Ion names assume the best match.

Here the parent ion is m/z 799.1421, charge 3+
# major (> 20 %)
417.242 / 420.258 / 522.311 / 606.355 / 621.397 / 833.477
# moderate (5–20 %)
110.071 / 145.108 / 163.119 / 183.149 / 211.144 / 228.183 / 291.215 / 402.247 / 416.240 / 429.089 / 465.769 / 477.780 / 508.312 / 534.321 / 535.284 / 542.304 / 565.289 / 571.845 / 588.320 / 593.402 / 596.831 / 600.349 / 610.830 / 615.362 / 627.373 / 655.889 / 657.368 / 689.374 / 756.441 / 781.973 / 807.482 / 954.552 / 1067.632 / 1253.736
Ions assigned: y1 at 291.215, y2 at 420.258, y3 at 535.284, y4 at 807.482, y5 at 954.552, y5^2+ at 477.780, y6 at 1067.632, y6^2+ at 534.321, y8 at 1253.736, y8^2+ at 627.373, y11^2+ at 781.973, b3 at 621.397, b5 at 833.477, b5^2+ at 417.242, b6^2+ at 465.769, b7^2+ at 522.311, b8^2+ at 571.845, b9^2+ at 615.362, y2-18 at 402.247, b9-18^2+ at 606.355, b10-18^2+ at 655.889, a3 at 593.402, internal-PI-28 at 183.149, internal-PI at 211.144, internal-GK[iTRAQ4plex]PD at 542.304, tag ion at 145.108
ID: [iTRAQ4plex]-FGK[iTRAQ4plex]PDPIVSVIFK[iTRAQ4plex]DEK[iTRAQ4plex] [0.99]
Precursor error: +1.5 ppm
Share of listed intensity explained: 77%
Order taken from the database: F1-K3, P4-D5

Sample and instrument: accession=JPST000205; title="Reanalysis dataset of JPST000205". This sample is of Homo sapiens origin. Experimental condition: strain: HCT116; material: cells; health: colorectal cancer; itraq mix: metastatic clone (116, 117) vs non-metastatic parent clone (114, 115). Cleavage enzyme: trypsin. The mass spectrometer used for acquisition was LTQ Orbitrap Velos.